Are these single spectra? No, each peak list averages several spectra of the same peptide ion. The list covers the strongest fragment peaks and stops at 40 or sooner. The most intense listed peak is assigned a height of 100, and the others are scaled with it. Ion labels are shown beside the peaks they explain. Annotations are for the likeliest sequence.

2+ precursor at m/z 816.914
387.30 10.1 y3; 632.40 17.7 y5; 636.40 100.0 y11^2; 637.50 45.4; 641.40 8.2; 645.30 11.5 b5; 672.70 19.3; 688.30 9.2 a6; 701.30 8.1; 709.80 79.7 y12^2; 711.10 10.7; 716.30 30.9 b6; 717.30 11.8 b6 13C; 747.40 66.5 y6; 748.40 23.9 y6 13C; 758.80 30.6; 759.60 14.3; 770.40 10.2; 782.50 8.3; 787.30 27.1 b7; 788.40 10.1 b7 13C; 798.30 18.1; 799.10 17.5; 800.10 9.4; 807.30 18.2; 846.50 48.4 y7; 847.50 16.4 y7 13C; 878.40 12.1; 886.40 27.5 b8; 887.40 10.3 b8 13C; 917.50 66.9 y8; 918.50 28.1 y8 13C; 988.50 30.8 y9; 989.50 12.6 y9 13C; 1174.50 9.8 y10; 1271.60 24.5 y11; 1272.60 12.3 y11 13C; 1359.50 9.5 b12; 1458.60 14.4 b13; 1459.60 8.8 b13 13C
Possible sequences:
1) VDFPWAAVDNMLVR, very high
Bond coverage: 11 of 13
Protein match: Neuronal growth regulator 1 (Negr1, Q9Z0J8)
Organism: Rattus norvegicus

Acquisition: The sample was sourced from Rattus norvegicus. Fragment ions were generated by CID. Fragment tolerance: 0.5 m/z.